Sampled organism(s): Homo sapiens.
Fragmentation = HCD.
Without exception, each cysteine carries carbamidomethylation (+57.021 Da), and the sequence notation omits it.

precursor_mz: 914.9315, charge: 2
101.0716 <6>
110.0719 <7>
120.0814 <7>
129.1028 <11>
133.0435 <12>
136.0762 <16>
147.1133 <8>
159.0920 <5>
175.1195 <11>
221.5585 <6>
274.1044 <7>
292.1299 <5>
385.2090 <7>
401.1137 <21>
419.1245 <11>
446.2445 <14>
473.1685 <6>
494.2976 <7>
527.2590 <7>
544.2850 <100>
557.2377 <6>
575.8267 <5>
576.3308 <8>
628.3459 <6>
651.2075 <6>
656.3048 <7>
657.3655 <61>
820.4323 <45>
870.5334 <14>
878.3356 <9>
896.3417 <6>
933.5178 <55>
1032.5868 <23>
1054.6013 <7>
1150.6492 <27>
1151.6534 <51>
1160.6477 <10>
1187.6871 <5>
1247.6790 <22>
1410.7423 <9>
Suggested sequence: EECYSQVLYLPGQSR (confidence 99%)
Formula: C79H121N21O27S; Calculated monoisotopic mass: 1827.8461 Da; Intensity explained: 66%; Cleavages seen: 9 of 14; Protein: Cell division cycle 5-like protein (CDC5L, Q99459); Residues: 662-676; Species: Homo sapiens; Neutral mass: 1827.848 Da; Residues the ladder does not order: E1-C3, P11-S14
Peak assignments: {"175.12": "y1 +R", "544.29": "y5", "657.37": "y6 +L", "820.43": "y7 +Y", "933.52": "y8 +L", "1032.59": "y9 +V", "1160.65": "y10 +Q", "1247.68": "y11 +S", "1410.74": "y12 +Y", "419.12": "b3 +EEC", "896.34": "b7", "527.26": "y5-NH3", "401.11": "b3-H2O", "651.21": "b5-H2O", "878.34": "b7-H2O", "101.07": "imm(Q)", "133.04": "imm(C(cam))", "136.08": "imm(Y)"}